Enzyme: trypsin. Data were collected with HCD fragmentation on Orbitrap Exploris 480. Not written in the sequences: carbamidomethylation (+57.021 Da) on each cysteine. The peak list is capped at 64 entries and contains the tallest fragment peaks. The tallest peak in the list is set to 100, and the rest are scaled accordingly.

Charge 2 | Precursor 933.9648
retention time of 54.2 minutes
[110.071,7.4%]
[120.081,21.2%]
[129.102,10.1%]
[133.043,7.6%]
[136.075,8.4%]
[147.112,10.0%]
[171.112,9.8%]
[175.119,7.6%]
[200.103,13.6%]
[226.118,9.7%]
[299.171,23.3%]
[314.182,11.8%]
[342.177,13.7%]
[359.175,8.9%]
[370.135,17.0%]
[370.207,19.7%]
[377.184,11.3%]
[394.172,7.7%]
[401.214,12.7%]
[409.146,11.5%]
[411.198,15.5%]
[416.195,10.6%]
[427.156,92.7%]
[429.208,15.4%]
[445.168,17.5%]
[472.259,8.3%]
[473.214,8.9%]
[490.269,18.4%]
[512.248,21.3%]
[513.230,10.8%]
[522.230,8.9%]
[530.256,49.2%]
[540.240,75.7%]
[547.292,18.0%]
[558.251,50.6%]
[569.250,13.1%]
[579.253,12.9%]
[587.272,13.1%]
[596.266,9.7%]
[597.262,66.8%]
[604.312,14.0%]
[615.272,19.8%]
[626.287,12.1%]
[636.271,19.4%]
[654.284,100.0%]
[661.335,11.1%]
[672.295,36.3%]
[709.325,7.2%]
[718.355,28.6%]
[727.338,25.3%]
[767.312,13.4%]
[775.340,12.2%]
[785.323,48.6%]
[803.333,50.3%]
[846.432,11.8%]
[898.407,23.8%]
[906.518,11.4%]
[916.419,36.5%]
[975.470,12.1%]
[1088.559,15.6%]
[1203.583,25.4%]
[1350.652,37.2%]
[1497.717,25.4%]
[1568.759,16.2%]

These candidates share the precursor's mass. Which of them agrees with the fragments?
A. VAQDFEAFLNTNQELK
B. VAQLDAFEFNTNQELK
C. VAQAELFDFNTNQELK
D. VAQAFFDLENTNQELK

(D)

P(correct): 99%
Annotated peaks:
1203.583,y10
1497.717,y12
299.171,b3
120.081,imm F
370.207,b4
1568.759,y13
1088.559,y9
975.470,y8
846.432,y7
129.102,y1-H2O
147.112,y1
171.112,b2